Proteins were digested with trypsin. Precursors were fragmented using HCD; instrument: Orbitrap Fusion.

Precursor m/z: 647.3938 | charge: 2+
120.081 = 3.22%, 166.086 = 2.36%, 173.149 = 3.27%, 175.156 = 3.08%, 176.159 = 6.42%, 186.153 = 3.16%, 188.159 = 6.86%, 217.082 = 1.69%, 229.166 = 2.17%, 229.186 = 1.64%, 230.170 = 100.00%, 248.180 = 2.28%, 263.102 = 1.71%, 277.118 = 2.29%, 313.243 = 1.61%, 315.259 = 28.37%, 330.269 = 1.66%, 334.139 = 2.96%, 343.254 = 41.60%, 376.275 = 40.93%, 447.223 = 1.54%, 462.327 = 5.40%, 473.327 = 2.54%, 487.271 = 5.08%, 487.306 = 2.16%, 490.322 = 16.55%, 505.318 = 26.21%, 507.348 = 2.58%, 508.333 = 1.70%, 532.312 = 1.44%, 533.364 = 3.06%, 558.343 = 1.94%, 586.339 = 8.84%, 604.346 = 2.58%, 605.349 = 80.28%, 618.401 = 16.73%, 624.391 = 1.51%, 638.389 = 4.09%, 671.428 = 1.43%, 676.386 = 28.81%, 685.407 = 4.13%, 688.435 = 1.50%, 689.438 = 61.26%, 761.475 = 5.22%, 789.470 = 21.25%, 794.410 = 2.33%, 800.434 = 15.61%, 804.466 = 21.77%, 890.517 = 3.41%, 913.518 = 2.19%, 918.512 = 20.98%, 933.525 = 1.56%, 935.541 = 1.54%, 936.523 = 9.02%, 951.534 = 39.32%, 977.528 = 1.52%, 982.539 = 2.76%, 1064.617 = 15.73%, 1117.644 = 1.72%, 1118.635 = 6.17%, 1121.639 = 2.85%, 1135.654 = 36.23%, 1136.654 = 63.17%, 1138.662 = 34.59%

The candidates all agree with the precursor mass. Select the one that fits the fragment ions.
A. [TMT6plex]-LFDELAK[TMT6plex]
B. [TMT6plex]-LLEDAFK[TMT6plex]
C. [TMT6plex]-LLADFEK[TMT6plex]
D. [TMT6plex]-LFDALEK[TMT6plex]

D, that is, [TMT6plex]-LFDALEK[TMT6plex]. Matched ions (b and y): 8 for A, 4 for B, 6 for C and 12 for D.

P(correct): 99%
Peak identities:
120.081,immonium F
230.170,whole tag
263.102,FD internal
315.259,a1
334.139,FDA internal
343.254,b1
376.275,y1
447.223,FDAL internal
462.327,a2
487.306,y2-H2O
490.322,b2
505.318,y2
605.349,b3
618.401,y3
638.389,p-H2O(2+)
671.428,y4-H2O
676.386,b4
689.438,y4
761.475,a5
789.470,b5
804.466,y5
890.517,a6
918.512,b6
933.525,y6-H2O
951.534,y6